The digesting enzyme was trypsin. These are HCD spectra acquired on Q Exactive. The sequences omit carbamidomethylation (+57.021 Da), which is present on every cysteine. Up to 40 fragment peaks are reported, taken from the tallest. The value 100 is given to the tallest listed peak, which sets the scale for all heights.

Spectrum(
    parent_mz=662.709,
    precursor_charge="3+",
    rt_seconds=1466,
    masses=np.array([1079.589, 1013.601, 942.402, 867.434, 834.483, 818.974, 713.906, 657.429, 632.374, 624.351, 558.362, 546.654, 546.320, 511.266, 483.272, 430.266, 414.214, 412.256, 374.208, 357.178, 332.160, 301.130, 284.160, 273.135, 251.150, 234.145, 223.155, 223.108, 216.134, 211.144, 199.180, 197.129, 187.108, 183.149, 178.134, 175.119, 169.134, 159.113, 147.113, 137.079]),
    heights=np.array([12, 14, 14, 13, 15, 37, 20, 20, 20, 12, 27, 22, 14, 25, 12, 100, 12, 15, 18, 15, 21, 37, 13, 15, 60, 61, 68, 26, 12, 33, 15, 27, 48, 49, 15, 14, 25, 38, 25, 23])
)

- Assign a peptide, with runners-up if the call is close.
  VSYPIYHIENIVKPVSK
Confidence: very strong, 99%

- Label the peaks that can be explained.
  147.113,y1
234.145,y2
430.266,y4
558.362,y5
657.429,y6
1013.601,y9
632.374,y11++
713.906,y12++
818.974,y14++
546.320,y14+++
187.108,b2
216.134,y2-H2O
412.256,y4-H2O
332.160,b3-H2O
159.113,a2
169.134,int(PV-CO)
183.149,int(PI-CO)
197.129,int(PV)
211.144,int(PI)
223.155,int(HI-CO)
251.150,int(HI)
273.135,int(YH-CO)
284.160,int(PVS)
301.130,int(YH)
357.178,int(IEN)
374.208,int(YPI)
414.214,int(IYH)
511.266,int(PIYH)
624.351,int(PIYHI)
546.654,y14+++ isotope